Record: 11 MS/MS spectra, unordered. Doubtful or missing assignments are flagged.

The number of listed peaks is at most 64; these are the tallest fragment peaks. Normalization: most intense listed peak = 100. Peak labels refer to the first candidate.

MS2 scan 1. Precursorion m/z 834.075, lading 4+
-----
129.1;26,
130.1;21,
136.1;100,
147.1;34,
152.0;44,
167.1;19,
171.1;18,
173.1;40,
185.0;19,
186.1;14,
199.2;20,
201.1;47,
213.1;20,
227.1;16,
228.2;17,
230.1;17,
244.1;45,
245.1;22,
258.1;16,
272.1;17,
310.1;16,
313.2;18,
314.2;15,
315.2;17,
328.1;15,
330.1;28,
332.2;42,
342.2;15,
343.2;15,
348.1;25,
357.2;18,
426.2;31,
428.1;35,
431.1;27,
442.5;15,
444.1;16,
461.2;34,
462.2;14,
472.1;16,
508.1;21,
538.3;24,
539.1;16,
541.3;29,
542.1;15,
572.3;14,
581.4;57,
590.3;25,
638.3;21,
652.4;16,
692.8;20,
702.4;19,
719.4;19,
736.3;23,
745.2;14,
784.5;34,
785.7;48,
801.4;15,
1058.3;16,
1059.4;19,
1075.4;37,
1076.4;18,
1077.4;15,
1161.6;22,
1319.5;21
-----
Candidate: unknown

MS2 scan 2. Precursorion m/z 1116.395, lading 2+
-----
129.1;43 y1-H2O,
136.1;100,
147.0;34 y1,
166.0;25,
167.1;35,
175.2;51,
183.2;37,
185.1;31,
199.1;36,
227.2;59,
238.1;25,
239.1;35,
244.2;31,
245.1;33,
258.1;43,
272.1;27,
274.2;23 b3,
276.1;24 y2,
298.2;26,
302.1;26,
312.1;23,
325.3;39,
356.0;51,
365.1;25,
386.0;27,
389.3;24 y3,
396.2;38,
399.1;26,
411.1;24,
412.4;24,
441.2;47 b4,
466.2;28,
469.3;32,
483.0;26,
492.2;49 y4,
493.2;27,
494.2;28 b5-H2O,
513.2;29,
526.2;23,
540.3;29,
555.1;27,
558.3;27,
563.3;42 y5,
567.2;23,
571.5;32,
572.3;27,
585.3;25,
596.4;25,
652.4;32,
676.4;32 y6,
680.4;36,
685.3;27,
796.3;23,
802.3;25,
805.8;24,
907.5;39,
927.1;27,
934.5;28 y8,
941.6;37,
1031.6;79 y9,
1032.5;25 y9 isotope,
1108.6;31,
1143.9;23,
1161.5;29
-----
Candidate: GESS[+79.9663]AS[+79.9663]S[+79.9663]PEEPEEIACLEK
Assignment confidence: 0.60
Other possibilities: GES[+79.9663]SAS[+79.9663]S[+79.9663]PEEPEEIACLEK, 0.20; GES[+79.9663]S[+79.9663]ASS[+79.9663]PEEPEEIACLEK, 0.15; GES[+79.9663]S[+79.9663]AS[+79.9663]SPEEPEEIACLEK, 0.05

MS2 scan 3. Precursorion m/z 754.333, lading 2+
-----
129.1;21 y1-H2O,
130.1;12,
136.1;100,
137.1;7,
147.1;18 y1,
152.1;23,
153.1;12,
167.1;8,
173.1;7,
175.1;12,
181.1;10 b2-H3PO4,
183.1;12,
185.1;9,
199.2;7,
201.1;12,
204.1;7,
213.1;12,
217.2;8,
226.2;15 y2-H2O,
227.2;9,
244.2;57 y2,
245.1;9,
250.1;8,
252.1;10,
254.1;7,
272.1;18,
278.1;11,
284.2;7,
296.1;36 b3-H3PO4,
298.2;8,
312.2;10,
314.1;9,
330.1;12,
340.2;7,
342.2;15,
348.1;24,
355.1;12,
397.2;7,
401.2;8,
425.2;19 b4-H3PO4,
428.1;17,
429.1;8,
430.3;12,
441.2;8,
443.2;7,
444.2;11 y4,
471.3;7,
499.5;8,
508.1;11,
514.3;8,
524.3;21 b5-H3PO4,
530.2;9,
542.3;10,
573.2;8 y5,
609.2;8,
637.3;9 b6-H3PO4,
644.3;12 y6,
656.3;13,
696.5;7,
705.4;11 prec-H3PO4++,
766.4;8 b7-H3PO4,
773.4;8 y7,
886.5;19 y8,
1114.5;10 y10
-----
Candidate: T[+79.9663]PDEVLEAEAEPK
Assignment confidence: 0.99

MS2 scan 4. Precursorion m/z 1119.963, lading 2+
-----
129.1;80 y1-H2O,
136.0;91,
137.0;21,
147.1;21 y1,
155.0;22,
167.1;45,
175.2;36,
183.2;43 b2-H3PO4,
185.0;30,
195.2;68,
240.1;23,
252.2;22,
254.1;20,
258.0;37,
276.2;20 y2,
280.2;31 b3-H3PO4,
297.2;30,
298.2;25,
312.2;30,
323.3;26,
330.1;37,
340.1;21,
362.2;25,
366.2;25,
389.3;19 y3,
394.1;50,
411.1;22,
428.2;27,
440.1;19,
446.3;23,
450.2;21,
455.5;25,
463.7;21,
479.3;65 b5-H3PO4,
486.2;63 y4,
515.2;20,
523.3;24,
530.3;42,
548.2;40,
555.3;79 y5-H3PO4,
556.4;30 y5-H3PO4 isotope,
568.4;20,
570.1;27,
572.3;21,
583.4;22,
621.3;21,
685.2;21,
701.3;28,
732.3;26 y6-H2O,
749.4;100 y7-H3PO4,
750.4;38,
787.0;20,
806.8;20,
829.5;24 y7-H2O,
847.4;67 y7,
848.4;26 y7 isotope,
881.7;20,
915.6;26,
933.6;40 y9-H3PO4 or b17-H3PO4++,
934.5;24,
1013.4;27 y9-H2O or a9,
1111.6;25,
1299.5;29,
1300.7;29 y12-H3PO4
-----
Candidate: LS[+79.9663]PAKS[+79.9663]PSLS[+79.9663]PSPPS[+79.9663]PIEK
Assignment confidence: 0.35
Other possibilities: LS[+79.9663]PAKSPSLS[+79.9663]PS[+79.9663]PPS[+79.9663]PIEK, 0.15; LSPAKS[+79.9663]PSLS[+79.9663]PS[+79.9663]PPS[+79.9663]PIEK, 0.15; LS[+79.9663]PAKS[+79.9663]PS[+79.9663]LSPSPPS[+79.9663]PIEK, 0.10

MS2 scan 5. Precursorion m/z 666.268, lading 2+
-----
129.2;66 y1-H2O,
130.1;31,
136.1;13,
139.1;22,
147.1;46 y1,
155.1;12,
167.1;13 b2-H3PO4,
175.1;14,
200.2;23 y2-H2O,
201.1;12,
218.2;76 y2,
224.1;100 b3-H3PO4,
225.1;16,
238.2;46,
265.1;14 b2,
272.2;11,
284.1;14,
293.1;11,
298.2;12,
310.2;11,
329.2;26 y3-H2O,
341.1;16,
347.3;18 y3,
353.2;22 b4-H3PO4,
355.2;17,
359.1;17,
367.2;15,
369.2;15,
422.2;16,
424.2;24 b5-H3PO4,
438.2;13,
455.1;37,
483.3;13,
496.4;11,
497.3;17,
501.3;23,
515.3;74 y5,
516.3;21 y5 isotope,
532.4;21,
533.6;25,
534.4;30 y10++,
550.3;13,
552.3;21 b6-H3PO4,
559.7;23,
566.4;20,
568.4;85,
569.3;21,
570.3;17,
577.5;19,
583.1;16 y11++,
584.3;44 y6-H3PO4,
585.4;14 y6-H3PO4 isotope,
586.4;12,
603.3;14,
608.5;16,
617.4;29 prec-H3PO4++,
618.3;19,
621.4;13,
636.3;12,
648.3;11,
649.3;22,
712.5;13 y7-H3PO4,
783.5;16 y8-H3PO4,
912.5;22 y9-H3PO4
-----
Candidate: S[+79.9663]PGEAKS[+79.9663]PAEAK
Assignment confidence: 0.99

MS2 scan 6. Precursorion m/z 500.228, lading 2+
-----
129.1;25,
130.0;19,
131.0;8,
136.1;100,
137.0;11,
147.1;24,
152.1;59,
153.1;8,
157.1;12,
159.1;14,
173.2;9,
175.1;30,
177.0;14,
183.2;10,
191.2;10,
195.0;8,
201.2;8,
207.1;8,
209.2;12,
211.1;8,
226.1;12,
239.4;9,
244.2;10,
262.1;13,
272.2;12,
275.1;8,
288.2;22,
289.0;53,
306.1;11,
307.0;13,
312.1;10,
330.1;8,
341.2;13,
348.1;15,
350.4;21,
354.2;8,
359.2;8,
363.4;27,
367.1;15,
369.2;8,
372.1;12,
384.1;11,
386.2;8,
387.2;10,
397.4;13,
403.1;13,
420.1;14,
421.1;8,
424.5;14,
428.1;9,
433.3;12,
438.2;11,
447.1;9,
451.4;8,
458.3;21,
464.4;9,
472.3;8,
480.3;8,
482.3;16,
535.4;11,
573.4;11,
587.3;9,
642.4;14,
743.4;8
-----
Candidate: unidentified

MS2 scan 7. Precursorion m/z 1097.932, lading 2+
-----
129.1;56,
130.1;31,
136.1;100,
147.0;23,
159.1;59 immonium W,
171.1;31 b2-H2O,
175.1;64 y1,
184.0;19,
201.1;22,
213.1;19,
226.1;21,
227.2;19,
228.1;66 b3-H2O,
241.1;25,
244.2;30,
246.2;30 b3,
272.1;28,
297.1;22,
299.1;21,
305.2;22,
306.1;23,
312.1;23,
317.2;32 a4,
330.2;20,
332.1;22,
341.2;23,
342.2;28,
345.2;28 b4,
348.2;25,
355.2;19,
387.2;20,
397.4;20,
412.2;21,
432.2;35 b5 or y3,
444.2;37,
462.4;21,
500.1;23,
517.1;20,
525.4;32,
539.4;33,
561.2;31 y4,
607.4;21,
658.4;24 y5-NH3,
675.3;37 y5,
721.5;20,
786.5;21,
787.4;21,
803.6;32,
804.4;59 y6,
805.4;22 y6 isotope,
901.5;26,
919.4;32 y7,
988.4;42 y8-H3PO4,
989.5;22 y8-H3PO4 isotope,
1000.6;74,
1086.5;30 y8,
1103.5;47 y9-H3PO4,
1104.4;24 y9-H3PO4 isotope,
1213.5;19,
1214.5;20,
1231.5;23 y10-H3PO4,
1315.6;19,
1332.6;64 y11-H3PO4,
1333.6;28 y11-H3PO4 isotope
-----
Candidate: STGVSFWTQDS[+79.9663]DENEQER
Assignment confidence: 0.98

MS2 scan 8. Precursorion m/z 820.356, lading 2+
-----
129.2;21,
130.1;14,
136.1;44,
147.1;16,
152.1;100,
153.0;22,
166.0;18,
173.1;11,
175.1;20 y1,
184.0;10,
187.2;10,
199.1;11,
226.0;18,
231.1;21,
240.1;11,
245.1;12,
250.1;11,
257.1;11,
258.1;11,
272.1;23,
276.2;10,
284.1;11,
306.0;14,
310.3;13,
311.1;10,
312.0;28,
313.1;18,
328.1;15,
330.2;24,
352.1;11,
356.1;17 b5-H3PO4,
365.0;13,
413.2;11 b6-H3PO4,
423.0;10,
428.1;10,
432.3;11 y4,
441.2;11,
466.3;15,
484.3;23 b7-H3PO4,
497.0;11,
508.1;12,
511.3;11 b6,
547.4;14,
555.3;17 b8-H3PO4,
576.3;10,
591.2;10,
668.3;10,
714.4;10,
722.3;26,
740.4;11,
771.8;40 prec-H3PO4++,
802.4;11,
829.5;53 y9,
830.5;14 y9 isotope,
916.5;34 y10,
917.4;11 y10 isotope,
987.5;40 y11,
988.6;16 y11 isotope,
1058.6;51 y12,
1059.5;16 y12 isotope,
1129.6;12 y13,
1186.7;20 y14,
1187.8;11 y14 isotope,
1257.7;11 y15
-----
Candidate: AS[+79.9663]GSAGAAASPSAAAAGER
Assignment confidence: 0.65
Other possibilities: ASGS[+79.9663]AGAAASPSAAAAGER, 0.35

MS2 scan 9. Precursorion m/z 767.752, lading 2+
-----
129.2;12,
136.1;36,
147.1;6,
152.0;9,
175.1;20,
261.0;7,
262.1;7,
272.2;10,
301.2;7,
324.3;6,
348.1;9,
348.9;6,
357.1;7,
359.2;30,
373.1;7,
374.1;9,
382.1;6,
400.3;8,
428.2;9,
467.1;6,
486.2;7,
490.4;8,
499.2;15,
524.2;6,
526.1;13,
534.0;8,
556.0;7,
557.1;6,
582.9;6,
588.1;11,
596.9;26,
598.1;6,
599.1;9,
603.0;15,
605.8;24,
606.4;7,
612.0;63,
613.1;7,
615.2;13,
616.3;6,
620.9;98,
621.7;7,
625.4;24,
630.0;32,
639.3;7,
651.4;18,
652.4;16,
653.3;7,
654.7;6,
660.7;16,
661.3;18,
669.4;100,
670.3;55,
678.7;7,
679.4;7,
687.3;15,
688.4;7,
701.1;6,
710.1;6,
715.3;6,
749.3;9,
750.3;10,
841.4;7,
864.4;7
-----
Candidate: unassigned

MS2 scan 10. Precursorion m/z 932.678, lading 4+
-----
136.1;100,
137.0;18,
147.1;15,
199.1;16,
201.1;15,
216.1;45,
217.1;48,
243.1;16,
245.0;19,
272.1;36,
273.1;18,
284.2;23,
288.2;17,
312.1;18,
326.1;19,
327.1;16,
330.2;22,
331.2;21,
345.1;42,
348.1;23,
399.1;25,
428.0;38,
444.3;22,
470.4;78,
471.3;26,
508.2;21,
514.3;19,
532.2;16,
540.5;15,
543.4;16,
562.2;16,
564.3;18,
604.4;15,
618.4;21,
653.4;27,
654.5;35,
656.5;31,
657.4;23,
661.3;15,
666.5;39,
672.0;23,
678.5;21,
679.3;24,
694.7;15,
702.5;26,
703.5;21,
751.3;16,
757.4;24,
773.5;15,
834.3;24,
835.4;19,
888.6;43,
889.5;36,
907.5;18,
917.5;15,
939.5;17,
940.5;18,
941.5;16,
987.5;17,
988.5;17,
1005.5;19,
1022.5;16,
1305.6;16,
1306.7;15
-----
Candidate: no confident match

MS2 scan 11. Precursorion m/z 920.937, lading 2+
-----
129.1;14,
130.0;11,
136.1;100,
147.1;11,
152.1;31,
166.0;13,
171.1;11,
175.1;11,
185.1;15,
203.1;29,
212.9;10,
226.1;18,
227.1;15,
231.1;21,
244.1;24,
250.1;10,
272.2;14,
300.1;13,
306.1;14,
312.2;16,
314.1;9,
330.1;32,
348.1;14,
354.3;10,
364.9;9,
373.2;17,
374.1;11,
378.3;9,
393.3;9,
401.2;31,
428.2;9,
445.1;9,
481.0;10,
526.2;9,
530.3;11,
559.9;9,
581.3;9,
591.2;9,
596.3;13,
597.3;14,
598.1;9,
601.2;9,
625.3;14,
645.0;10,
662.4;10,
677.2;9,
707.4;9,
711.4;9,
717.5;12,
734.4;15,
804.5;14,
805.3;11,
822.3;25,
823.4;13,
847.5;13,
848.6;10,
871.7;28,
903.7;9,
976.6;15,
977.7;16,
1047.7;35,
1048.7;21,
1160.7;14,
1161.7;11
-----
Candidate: no confident match

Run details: Sample from Mus musculus. Analysis was carried out on Orbitrap Fusion Lumos. The fragment scans are low resolution (about ±0.5 m/z).